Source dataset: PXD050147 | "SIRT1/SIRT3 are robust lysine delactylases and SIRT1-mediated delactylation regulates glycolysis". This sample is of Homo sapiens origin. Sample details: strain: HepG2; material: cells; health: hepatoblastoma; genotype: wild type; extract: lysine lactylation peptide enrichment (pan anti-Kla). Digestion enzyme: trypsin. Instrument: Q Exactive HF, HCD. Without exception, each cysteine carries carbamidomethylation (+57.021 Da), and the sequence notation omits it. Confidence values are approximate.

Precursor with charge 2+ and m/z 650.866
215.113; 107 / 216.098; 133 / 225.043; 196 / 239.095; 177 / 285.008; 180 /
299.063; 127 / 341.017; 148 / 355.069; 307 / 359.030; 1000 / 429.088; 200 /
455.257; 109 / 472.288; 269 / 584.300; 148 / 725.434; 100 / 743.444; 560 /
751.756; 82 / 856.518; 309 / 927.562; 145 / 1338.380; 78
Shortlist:
  ASSQALGTIPK[Lactyl]R, probability 0.40
  anything else, probability 0.60
Precursor neutral mass: 1299.717 Da
Peaks accounted for: 455.257 is y3-NH3; 472.288 is y3; 725.434 is y6-H2O; 743.444 is y6; 856.518 is y7; 927.562 is y8